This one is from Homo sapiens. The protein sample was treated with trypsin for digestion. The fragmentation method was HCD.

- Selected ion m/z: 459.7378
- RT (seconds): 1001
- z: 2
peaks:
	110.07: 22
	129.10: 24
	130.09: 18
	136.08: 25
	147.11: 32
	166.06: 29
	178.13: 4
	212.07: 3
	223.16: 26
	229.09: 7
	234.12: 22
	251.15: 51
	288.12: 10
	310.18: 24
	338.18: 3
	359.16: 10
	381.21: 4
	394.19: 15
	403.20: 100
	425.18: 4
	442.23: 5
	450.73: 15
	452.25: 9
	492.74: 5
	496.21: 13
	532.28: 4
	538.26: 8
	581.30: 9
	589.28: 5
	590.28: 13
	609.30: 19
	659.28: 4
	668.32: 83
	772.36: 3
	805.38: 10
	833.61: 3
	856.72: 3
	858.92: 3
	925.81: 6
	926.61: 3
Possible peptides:
1. LHSEAAYK (0.99)
PTMs: none
Elemental formula: C41H63N11O13
Precursor error: +0.4 ppm
Share of listed intensity explained: 80%
Bonds covered: 7 of 7
Source protein: Contactin-associated protein-like 4 (CNTNAP4, Q9C0A0)
Residues: 772-779
Observed mass: 917.461 Da
Order not fixed by the main ion series: none
Labelled peaks:
110.07 immonium H
129.10 y1-H2O+
130.09 y1-NH3+
136.08 immonium Y
147.11 y1+
223.16 a2+
251.15 b2+
288.12 internal SEA
310.18 y2+
338.18 b3+
359.16 internal SEAA
381.21 y3+
394.19 y7-H2O++
403.20 y7++
425.18 internal HSEA
450.73 p-H2O++
452.25 y4+
538.26 b5+
581.30 y5+
609.30 b6+
668.32 y6+
772.36 b7+
805.38 y7+